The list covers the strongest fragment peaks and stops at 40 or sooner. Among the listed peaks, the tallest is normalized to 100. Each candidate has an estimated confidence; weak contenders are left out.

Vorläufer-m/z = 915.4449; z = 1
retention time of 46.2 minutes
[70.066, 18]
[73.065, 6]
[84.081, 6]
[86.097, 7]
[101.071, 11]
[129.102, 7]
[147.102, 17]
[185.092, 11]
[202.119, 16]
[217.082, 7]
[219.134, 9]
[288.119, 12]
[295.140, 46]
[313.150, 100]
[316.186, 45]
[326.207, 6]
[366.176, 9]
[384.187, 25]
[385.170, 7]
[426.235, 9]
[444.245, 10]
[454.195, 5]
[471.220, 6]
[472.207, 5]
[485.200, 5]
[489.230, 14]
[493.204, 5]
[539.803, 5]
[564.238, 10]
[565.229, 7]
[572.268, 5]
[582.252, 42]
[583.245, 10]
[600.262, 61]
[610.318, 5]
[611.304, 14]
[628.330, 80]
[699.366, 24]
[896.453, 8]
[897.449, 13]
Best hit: SEAPSQPSL
Match confidence: firm, 99%
PTMs: none | Chemical formula: C38H62N10O16 | Matched intensity: 79% | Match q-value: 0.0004 | Organism: Homo sapiens | Observed mass: 914.438 Da | Residues whose order the peaks leave open: S1-E2, S8-L9
Explained peaks: 70.066 is imm(P), 86.097 is imm(L/I), 101.071 is imm(Q), 185.092 is internal-PS, 217.082 is b2+, 219.134 is y2+, 288.119 is b3+, 295.140 is internal-PSQ-H2O, 313.150 is internal-PSQ, 316.186 is y3+, 384.187 is internal-APSQ, 385.170 is b4+, 426.235 is y4-H2O+, 444.245 is y4+, 454.195 is b5-H2O+, 472.207 is b5+, 572.268 is a6+, 582.252 is b6-H2O+, 600.262 is b6+, 610.318 is y6-H2O+, 611.304 is y6-NH3+, 628.330 is y6+, 699.366 is y7+

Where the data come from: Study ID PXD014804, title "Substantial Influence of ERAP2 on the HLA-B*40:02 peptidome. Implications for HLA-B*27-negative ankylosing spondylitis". In terms of species, the sample is from Homo sapiens. HLA class I peptides immunopurified from 1x10^9 cells with W6/32 antibody, eluted with 1% TFA, 5 kDa filtered; Reprosil C18-Aqua capillary column, 180 min 7-40% acetonitrile gradient, Q Exactive Plus data-dependent MS/MS. Recorded for this sample: strain: HMy2.C1R transfected with HLA-B*40:02; material: B lymphoblastoid cells; extract: HLA class I-bound peptides (W6/32 immunoaffinity, acid elution). No digest: the peptides were measured without adding a protease. Ion dissociation was performed by HCD.